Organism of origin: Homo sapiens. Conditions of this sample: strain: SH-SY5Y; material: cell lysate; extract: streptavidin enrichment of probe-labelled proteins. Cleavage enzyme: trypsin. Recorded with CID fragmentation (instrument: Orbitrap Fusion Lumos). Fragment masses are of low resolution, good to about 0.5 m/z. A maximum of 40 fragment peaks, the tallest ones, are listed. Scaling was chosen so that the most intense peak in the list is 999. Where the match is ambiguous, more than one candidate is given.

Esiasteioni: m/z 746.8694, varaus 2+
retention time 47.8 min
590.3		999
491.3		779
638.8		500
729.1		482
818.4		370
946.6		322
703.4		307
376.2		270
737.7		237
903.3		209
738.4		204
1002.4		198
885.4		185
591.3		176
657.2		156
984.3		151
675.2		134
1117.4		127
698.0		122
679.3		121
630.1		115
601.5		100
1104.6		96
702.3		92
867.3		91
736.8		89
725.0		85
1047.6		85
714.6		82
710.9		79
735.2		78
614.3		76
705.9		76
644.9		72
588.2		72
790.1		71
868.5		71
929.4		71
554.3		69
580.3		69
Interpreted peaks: y1 = 376.2; y2 = 491.3; y3 = 590.3; y4 = 703.4; y5 = 818.4; y6 = 946.6; y7 = 1047.6; y8 = 1104.6; y10++ = 638.8; b7 = 675.2; b8 = 790.1; b9 = 903.3; b10 = 1002.4; b11 = 1117.4; y6-NH3 = 929.4; y9-H2O++ = 601.5; b7-H2O = 657.2; b10-H2O = 984.3; p-H2O++ = 737.7; y3 isotope = 591.3
Top candidate: SEGDGTQDIVDK(+229.16)
Confidence: almost certain
Mods: a TMT 6/10/11-plex tag on K12; Monoisotopic mass: 1491.7256 Da; Bonds covered: 9 of 11; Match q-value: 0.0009; Protein: Telomere-associated protein RIF1 (RIF1, Q5UIP0)